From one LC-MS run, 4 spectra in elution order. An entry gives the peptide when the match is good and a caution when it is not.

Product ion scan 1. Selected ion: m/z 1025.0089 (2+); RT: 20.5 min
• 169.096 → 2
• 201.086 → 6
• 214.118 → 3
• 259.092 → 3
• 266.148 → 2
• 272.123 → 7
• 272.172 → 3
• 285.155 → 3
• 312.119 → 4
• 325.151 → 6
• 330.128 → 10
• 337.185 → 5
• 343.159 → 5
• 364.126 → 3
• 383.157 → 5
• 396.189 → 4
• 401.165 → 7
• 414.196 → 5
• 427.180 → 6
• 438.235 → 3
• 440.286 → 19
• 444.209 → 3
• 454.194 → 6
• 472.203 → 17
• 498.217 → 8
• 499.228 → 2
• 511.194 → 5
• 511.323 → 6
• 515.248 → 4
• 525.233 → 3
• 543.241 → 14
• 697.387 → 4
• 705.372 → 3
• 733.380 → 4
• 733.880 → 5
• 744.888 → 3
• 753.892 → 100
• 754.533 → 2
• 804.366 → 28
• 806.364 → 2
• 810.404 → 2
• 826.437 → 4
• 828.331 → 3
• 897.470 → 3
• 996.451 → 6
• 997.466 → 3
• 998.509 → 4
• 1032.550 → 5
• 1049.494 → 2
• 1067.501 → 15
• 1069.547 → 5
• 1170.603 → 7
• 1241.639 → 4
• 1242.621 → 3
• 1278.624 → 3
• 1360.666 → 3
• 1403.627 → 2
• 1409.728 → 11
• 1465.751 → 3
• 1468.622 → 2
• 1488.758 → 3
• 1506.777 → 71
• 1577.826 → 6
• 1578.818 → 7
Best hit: AAEEAAPPAAAATAEPAEAP(ox)VK (very low); AAEEAAPPAAAATAEP(ox)AEAPVK (very low)
Peak assignments (first sequence): 753.892 y16++; 1506.777 y16; 472.203 b5; 543.241 b6; 1409.728 y15; 330.128 AEE internal; 401.165 b4; 1578.818 y17 13C; 1170.603 y12; 272.123 b3; 1577.826 y17; 201.086 AE internal; 454.194 b5-H2O; 427.180 EPAE internal; 383.157 b4-H2O; 337.185 AAPP internal; 1241.639 y13; 312.119 AEE-H2O internal; 515.248 a6; 744.888 y16-H2O++; 444.209 a5; 1488.758 y16-H2O; 525.233 b6-H2O; 259.092 EE internal; 705.372 y15++; 214.118 AAA internal; 285.155 AAAA internal; 169.096 AP internal; 266.148 APP internal

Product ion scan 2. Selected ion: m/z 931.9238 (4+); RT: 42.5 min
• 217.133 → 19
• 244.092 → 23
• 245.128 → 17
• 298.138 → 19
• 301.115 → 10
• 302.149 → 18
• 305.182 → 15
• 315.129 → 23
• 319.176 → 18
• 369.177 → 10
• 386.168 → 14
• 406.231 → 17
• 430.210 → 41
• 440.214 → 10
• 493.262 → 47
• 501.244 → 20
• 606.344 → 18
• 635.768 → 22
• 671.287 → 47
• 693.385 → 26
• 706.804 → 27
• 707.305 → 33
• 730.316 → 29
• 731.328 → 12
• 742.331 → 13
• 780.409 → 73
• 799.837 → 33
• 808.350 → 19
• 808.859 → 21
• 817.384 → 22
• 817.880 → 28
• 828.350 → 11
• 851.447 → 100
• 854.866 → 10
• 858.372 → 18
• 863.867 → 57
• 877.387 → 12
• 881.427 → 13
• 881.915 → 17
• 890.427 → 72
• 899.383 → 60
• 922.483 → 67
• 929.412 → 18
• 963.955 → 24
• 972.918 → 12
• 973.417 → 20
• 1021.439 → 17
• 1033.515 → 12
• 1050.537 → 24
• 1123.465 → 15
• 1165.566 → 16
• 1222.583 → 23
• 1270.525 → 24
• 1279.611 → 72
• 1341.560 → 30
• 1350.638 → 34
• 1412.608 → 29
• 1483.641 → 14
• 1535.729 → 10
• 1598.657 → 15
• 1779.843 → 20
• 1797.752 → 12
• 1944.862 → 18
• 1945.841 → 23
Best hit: APEAAWNHDMFAAADQAFPFGQAGGDQAASSISTGTK as its M+1 isotope (high)
Modified residues: none
Elemental formula: C162H235N45O55S
Calculated monoisotopic mass: 3722.6696 Da
Matched intensity: 87%
From protein: ALY protein (aly, Q68VB5)
Residues the ladder does not order: A1-E3, W6-H8, D9-M10, G21-Q22, G35-K37
Peak assignments: 851.447 y9; 780.409 y8; 890.427 y19++; 1279.611 y14; 922.483 y10; 899.383 b17++; 863.867 b16++; 671.287 b12++; 493.262 y5; 430.210 PFGQ internal; 1350.638 y15; 799.837 b15++; 707.305 b13++ 13C; 1341.560 b12; 1412.608 b13; 706.804 b13++; 693.385 y7; 1050.537 y11; 1270.525 b11; 963.955 y20++; 244.092 DQ internal; 1222.583 y13; 315.129 ADQ internal; 635.768 b11++; 973.417 b18++ 13C; 1779.843 y19; 501.244 PFGQA internal; 298.138 b3; 217.133 FP-CO internal; 606.344 y6; 302.149 PFG internal; 1944.862 b18; 406.231 y4; 245.128 FP internal; 881.915 y19-NH3++; 1021.439 b19++; 1165.566 y12; 305.182 y3; 1123.465 b10; 1598.657 b15; 1483.641 b14; 386.168 AADQ internal; 742.331 b14++; 881.427 y19-H2O++; 972.918 b18++; 1033.515 y11-NH3; 1797.752 b17; 877.387 b8; 1535.729 y17; 369.177 b4; 854.866 b16-H2O++; 301.115 GDQ internal; 440.214 b5

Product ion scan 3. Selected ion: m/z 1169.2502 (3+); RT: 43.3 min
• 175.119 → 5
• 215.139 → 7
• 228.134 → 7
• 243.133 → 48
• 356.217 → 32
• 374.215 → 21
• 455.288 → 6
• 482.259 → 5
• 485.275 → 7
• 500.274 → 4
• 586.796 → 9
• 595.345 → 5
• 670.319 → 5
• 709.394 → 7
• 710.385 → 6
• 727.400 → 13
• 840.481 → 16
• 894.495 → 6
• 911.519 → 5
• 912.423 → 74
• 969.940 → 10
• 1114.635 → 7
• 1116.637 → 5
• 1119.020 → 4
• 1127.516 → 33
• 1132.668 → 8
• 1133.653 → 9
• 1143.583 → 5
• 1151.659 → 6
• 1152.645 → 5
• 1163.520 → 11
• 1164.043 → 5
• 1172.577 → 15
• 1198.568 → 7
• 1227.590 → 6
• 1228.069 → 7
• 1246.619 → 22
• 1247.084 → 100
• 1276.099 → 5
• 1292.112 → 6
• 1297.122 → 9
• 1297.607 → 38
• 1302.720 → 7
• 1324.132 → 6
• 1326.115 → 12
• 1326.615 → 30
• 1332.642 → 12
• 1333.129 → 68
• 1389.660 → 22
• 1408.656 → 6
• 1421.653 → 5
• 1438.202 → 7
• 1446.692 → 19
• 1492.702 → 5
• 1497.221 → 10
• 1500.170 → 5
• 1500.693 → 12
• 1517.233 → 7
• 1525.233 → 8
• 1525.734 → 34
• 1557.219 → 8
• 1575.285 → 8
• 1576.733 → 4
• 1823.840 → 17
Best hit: IEIVGTNIATPAAPAFN(deam)GAFGFGDTNGGPRTDQAR as its M+1 isotope (fairly high)
Modified residues: deamidation on N17
Elemental formula: C153H234N44O51
Calculated monoisotopic mass: 3503.7070 Da
Matched intensity: 76%
From protein: ALY protein (aly, Q68VB5)
Residues the ladder does not order: I1-E2, P14-F16, G18-D24, T25-D32, Q33-A34
Peak assignments: 1247.084 y25++; 912.423 y18++; 1333.129 y27++; 243.133 b2; 1297.607 y26++; 1525.734 y31++; 1127.516 y22++; 356.217 b3; 1326.615 y13-H2O; 1389.660 y28++; 374.215 y3; 1446.692 y29++; 1823.840 y18; 840.481 b8; 1172.577 y11; 727.400 b7; 969.940 y19++; 1497.221 y30++; 586.796 y11++; 1575.285 y32++; 1198.568 y24++; 1517.233 y31-NH3++; 215.139 a2; 1438.202 y29-NH3++; 228.134 NI internal; 709.394 b7-H2O; 710.385 b7-NH3; 455.288 b4; 894.495 b9-NH3; 1324.132 y27-H2O++; 595.345 b6-H2O; 175.119 y1; 911.519 b9; 1119.020 y22-NH3++

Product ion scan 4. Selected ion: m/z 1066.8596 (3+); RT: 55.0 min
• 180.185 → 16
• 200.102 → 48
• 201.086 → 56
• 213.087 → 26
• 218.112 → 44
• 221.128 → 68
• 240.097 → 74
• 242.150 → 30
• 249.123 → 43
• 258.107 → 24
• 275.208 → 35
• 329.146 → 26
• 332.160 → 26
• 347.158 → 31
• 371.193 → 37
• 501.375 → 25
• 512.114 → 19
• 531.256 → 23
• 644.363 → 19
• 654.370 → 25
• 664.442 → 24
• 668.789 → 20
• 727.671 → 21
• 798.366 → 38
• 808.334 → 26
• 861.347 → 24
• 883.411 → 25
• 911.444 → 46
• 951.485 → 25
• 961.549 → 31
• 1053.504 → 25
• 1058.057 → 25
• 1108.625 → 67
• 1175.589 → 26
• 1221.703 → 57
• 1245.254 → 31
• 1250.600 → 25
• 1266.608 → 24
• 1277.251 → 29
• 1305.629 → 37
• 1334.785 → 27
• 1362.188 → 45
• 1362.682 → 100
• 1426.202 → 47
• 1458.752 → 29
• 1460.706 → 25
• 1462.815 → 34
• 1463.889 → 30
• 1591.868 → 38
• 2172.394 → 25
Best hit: TFTEEAEALLKEAIQEQM(ox)DRFILQEQA as its M+1 isotope (fairly high)
Modified residues: oxidation on M18
Elemental formula: C139H221N35O49S
Calculated monoisotopic mass: 3196.5598 Da
Matched intensity: 40%
Residues the ladder does not order: T1-F2, T3-E7, A8-E12, A13-Q17, M18-I22, Q26-A27
Peak assignments: 1362.682 b12; 221.128 a2; 201.086 y2-NH3; 200.102 y2-H2O; 1426.202 b24++; 1362.188 b23++; 218.112 y2; 249.123 b2; 371.193 IQE internal; 1305.629 b22++; 347.158 y3; 808.334 b7; 329.146 y3-H2O; 332.160 b3-H2O; 1266.608 y10; 861.347 b8-H2O

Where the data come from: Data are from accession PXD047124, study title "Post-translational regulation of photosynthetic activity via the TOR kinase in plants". The origin of the sample is Nicotiana benthamiana. Sample conditions: material: leaf. enzyme=trypsin. Peptides were fragmented with HCD and the spectra were recorded on Q Exactive.